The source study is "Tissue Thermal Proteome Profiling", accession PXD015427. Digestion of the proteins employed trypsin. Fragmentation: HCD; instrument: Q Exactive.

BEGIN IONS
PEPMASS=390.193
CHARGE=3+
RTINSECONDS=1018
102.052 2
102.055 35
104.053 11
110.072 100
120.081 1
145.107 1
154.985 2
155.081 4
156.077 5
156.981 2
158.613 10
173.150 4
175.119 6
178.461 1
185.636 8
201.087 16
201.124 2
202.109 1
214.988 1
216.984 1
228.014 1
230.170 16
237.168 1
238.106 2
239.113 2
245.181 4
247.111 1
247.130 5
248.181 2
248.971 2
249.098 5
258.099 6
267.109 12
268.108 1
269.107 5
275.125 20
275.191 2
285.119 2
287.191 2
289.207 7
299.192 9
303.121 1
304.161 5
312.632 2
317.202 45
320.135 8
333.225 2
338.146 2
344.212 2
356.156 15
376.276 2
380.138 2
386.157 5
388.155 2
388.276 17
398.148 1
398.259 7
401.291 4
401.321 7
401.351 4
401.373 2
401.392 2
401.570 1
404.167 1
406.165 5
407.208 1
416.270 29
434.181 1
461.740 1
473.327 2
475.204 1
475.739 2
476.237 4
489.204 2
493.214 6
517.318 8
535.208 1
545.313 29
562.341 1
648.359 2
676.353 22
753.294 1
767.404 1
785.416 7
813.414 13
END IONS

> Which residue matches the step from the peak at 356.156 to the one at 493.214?
The observed gap, 137.058, agrees with the residue mass of histidine (H), 137.059.

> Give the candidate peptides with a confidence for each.
[+229.1629]-SVEMHHEA
Posterior probability: 0.99

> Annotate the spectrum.
110.072: imm. H, 317.202: b1, 102.055: imm. E, 416.270: b2, 545.313: b3, 676.353: b4, 275.125: internal HH, 388.276: a2, 230.170: tag ion, 201.087: y2-H2O, 356.156: y3, 813.414: b5, 267.109: internal HE, 104.053: imm. M, 517.318: a3, 785.416: a5, 398.259: b2-H2O, 289.207: a1, 493.214: y4, 269.107: internal MH, 247.130: internal HH-CO, 386.157: internal HHE-H2O, 249.098: internal HE-H2O, 406.165: internal MHH, 238.106: y4-H2O(2+), 648.359: a4, 239.113: internal HE-CO, 312.632: y5(2+), 380.138: internal EMH-H2O, 338.146: y3-H2O, 475.739: b6(2+), 535.208: internal EMHH, 398.148: internal EMH, 404.167: internal HHE, 247.111: y4(2+), 475.204: y4-H2O, 407.208: b5(2+), 753.294: y6

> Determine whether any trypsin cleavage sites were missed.
Zero.